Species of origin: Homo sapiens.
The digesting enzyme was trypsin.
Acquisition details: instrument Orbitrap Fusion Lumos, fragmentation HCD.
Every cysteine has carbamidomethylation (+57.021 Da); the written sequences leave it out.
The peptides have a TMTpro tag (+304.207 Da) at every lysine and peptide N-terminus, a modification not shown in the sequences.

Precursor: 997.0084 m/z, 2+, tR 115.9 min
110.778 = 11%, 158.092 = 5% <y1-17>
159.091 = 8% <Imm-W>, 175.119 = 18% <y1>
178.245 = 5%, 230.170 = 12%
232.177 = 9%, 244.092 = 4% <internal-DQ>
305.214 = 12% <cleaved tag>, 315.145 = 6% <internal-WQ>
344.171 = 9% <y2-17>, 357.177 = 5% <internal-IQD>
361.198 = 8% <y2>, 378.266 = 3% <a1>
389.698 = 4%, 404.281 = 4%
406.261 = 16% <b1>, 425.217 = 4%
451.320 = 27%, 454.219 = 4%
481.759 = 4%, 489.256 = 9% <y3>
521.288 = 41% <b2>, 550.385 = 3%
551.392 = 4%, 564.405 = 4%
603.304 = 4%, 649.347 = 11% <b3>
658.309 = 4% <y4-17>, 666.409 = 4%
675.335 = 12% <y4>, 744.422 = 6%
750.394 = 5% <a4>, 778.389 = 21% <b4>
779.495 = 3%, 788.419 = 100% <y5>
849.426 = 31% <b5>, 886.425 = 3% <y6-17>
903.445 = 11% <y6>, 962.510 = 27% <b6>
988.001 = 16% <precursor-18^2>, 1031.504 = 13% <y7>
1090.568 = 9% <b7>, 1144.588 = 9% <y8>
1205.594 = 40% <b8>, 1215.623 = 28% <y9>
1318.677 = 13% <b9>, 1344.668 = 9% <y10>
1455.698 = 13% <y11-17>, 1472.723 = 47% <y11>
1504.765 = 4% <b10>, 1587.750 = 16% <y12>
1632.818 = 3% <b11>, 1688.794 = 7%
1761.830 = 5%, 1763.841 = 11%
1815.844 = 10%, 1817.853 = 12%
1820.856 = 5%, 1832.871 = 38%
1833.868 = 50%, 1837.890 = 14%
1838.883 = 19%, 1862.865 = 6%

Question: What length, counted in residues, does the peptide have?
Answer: It contains 13 residues.

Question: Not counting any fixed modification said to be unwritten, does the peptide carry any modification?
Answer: No, there is none to report.

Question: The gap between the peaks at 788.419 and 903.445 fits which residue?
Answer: Observed 115.026, residue mass 115.027, matched to aspartate (D).

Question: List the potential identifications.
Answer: TDQEAIQDLWQWR, confident

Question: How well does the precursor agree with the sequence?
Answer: From the calculated m/z, 997.0086, an error of -0.2 ppm follows.